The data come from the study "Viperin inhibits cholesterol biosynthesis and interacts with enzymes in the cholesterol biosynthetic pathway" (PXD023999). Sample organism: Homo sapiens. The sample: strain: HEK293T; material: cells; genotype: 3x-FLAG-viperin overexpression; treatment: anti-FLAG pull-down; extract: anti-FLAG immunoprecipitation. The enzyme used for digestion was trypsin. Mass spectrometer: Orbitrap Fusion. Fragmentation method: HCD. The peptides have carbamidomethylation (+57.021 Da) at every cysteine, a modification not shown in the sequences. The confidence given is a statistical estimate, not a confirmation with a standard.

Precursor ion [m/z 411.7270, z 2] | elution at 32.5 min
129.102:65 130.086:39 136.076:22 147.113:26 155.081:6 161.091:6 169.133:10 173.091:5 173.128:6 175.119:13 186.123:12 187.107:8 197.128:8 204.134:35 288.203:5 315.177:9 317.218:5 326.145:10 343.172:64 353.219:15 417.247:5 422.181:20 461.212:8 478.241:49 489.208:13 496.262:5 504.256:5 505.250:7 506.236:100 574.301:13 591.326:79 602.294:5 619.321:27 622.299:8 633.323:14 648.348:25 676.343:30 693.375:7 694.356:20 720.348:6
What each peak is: 147.113 = y1, 204.134 = y2, 317.218 = y3, 343.172 = b3, 506.236 = b4, 619.321 = b5, 676.343 = b6, 129.102 = y1-H2O, 130.086 = y1-NH3, 186.123 = y2-H2O, 187.107 = y2-NH3, 326.145 = b3-NH3, 489.208 = b4-NH3, 602.294 = b5-NH3, 315.177 = a3, 478.241 = a4, 591.326 = a5, 648.348 = a6, 136.076 = imm(Y)
Candidates:
* RGEYLGK (0.95)
Precursor mass error: -0.1 ppm; Intensity explained: 77%; Bond coverage: 4 of 6; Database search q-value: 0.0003; Protein's organism: Homo sapiens; Observed mass: 821.439 Da; Termini: one end was not made by the enzyme